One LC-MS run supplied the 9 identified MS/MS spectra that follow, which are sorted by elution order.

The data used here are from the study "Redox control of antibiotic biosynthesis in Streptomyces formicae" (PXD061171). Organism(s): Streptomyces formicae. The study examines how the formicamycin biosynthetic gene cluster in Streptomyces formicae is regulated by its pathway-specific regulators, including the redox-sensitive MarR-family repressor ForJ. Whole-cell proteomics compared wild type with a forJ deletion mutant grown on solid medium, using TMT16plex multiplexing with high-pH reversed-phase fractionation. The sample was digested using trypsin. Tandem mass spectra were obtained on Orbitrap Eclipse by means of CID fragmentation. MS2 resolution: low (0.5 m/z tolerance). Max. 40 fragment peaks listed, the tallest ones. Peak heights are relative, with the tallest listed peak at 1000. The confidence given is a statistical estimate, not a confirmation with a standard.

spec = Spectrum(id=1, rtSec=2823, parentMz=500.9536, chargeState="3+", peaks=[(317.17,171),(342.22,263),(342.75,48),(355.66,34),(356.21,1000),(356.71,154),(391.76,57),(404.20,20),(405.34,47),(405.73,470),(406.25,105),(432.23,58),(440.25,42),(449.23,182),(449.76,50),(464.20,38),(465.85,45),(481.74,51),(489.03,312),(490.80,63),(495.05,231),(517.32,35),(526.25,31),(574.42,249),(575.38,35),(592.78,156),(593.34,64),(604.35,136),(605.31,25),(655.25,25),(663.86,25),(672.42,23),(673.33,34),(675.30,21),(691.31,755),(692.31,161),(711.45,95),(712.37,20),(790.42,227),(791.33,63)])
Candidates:
1) [+304.2071]-VIGHVSTADAAR (99%)
Monoisotopic mass: 1499.8381 Da
Peak assignments: y3 = 317.17 | b4++ = 356.21 | b1 = 404.20 | b5++ = 405.73 | y4 = 432.23 | b6++ = 449.23 | y9++ = 464.20 | parent-H2O+++ = 495.05 | b2 = 517.32 | b3 = 574.42 | b3 13C = 575.38 | b9++ = 592.78 | y6 = 604.35 | y6 13C = 605.31 | b11++ = 663.86 | y7-H2O = 673.33 | y7 = 691.31 | y7 13C = 692.31 | b4 = 711.45 | b4 13C = 712.37 | y8 = 790.42 | y8 13C = 791.33

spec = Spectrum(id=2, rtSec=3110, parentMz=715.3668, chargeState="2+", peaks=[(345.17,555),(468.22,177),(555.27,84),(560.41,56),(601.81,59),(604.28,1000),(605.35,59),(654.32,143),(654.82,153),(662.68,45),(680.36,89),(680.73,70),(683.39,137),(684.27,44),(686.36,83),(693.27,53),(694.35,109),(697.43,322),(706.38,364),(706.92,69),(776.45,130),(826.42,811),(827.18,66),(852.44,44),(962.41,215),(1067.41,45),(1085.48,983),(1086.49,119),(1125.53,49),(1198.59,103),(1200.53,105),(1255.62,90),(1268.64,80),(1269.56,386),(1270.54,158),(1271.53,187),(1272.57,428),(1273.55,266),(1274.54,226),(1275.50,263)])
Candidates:
1) [+304.2071]-YSVGDGSDLGR (99%)
Monoisotopic mass: 1428.7170 Da
Peak assignments: y3 = 345.17 | b1 = 468.22 | b2 = 555.27 | y6 = 604.28 | y6 13C = 605.35 | b3 = 654.32 | a4 = 683.39 | b4-H2O = 693.27 | b4-NH3 = 694.35 | parent-H2O++ = 706.38 | y8 = 776.45 | b5 = 826.42 | y10 = 962.41 | b8-H2O = 1067.41 | b8 = 1085.48 | b8 13C = 1086.49 | b9 = 1198.59 | b10 = 1255.62

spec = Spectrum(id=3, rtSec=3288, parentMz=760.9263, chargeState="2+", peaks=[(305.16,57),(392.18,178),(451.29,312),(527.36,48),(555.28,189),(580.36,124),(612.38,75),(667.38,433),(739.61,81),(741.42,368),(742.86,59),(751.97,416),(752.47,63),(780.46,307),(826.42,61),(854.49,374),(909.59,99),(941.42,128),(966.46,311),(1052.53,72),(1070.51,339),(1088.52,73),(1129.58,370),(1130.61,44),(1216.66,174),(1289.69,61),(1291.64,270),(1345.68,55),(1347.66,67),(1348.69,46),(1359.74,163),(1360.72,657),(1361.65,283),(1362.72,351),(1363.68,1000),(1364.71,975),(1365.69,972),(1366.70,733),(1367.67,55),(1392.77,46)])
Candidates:
1) [+304.2071]-SYGEISEK[+304.2071] (99%)
Monoisotopic mass: 1519.8379 Da
Peak assignments: b1 = 392.18 | y1 = 451.29 | a2 = 527.36 | b2 = 555.28 | y2 = 580.36 | b3 = 612.38 | y3 = 667.38 | b4 = 741.42 | parent-H2O++ = 751.97 | y4 = 780.46 | a5 = 826.42 | b5 = 854.49 | y5 = 909.59 | b6 = 941.42 | y6 = 966.46 | b7-H2O = 1052.53 | b7 = 1070.51 | y7 = 1129.58 | y7 13C = 1130.61

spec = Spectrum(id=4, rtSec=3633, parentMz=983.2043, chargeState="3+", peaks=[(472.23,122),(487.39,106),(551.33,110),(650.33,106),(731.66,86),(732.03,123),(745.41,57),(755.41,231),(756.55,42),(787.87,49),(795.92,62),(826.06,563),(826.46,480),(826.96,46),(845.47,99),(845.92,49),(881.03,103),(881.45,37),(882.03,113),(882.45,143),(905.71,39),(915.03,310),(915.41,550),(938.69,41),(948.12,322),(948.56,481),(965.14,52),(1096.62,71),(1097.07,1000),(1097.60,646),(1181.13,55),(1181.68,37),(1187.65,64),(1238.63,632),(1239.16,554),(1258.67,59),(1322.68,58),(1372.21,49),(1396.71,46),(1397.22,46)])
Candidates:
1) [+304.2071]-RGIAVGDEGNSETVAK[+304.2071]PADPAVVS (90%)
Monoisotopic mass: 2946.5908 Da
Peak assignments: y5 = 472.23 | b7++ = 487.39 | b16+++ = 732.03 | b12++ = 745.41 | y8 = 755.41 | y8 13C = 756.55 | b13++ = 795.92 | b19+++ = 826.06 | b14++ = 845.47 | b15++ = 881.03 | b21+++ = 882.45 | b22+++ = 915.41 | b23+++ = 948.56 | b16++ = 1097.07 | b18++ = 1181.13 | y9 = 1187.65 | b19++ = 1238.63 | y10 = 1258.67 | b21++ = 1322.68 | b22++ = 1372.21

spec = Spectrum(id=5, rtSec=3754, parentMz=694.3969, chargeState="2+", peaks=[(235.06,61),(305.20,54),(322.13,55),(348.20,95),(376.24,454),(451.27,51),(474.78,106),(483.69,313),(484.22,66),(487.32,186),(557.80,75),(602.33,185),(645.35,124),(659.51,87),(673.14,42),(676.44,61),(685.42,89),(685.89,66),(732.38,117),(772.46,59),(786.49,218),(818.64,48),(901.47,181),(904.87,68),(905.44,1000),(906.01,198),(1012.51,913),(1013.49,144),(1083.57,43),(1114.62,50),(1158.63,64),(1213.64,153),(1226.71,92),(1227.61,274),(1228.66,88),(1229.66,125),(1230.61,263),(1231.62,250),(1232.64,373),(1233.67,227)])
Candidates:
1) [+304.2071]-APEGLENVVR (99%)
Monoisotopic mass: 1386.7792 Da
Peak assignments: a1 = 348.20 | b1 = 376.24 | y4 = 487.32 | b3 = 602.33 | b4 = 659.51 | parent-H2O++ = 685.42 | b5 = 772.46 | y7 = 786.49 | b6 = 901.47 | y9 = 1012.51 | y9 13C = 1013.49 | b8 = 1114.62 | b9 = 1213.64

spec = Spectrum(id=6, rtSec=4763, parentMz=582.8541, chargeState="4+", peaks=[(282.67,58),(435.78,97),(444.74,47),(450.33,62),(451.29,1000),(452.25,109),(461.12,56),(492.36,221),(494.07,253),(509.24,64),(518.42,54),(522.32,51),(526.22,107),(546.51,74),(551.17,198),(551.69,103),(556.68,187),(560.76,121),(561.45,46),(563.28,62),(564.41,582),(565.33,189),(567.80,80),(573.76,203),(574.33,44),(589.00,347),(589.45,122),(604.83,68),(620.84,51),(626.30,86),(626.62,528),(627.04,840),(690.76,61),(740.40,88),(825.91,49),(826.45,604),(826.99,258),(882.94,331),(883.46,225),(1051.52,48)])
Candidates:
1) [+304.2071]-K[+304.2071]GLDSVDGVDGLLK[+304.2071] (90%)
Monoisotopic mass: 2327.3882 Da
Peak assignments: y2++ = 282.67 | y1 = 451.29 | y1 13C = 452.25 | y8++ = 560.76 | y2 = 564.41 | y2 13C = 565.33 | b6++ = 604.83 | b8++ = 690.76 | b9++ = 740.40 | b11++ = 826.45 | b12++ = 882.94

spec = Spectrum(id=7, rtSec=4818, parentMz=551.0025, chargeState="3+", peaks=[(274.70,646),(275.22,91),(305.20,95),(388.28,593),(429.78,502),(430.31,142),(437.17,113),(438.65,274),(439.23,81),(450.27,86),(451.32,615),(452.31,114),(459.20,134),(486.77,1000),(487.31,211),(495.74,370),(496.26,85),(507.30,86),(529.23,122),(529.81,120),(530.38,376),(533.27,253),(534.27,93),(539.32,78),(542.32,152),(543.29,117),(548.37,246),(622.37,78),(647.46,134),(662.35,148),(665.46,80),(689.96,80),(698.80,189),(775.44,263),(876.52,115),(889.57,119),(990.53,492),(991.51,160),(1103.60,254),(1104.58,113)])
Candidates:
1) [+304.2071]-LDELTNLPK[+304.2071] (99%)
Monoisotopic mass: 1649.9849 Da
Peak assignments: y2++ = 274.70 | y4++ or b4++ = 388.28 | b5-H2O++ or y5-H2O++ = 429.78 | b5++ or y5++ = 438.65 | y1 = 451.32 | y1 13C = 452.31 | b6++ = 496.26 | y2-H2O = 530.38 | b2 = 533.27 | b2 13C = 534.27 | y2 = 548.37 | b3 = 662.35 | y4 or b4 = 775.44 | y5 or b5 = 876.52 | b6 = 990.53 | b6 13C = 991.51 | b7 = 1103.60 | b7 13C = 1104.58

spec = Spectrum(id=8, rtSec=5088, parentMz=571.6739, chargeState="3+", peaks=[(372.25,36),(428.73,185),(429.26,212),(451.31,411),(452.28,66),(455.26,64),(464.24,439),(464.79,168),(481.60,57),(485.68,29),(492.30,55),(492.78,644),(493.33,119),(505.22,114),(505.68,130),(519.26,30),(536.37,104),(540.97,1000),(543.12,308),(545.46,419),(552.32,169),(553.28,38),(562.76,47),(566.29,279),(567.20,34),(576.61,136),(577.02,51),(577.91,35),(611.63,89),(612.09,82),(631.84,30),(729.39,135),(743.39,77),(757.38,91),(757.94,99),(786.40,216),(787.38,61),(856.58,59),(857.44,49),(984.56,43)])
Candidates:
1) [+304.2071]-LPEVLAGYDK[+304.2071] (99%)
Monoisotopic mass: 1712.0006 Da
Peak assignments: b5++ = 428.73 | y1 = 451.31 | y1 13C = 452.28 | b6-H2O++ = 455.26 | b6++ = 464.24 | y6++ = 485.68 | b7++ = 492.78 | y2 = 566.29 | y2 13C = 567.20 | b9++ = 631.84 | y3 = 729.39 | b4 = 743.39 | y4 = 786.40 | y4 13C = 787.38 | b5 = 856.58 | b7 = 984.56

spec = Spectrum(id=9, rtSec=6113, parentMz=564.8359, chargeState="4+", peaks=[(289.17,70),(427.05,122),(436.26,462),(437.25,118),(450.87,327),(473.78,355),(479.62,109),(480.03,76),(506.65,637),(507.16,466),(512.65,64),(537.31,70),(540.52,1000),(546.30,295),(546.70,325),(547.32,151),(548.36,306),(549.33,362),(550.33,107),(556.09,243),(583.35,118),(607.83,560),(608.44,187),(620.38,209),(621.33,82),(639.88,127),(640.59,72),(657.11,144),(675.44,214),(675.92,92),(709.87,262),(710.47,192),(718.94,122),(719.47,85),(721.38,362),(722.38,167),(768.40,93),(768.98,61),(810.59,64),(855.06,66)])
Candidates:
1) [+304.2071]-K[+304.2071]LADELASVTALFNR (99%)
Monoisotopic mass: 2255.3135 Da
Peak assignments: y2 = 289.17 | y3 = 436.26 | y3 13C = 437.25 | y10-H2O++ = 537.31 | y10++ = 546.70 | y4 = 549.33 | y4 13C = 550.33 | b5++ = 583.35 | y5 = 620.38 | y5 13C = 621.33 | b6++ = 639.88 | b7++ = 675.44 | b8++ = 718.94 | y6 = 721.38 | y6 13C = 722.38 | b9++ = 768.40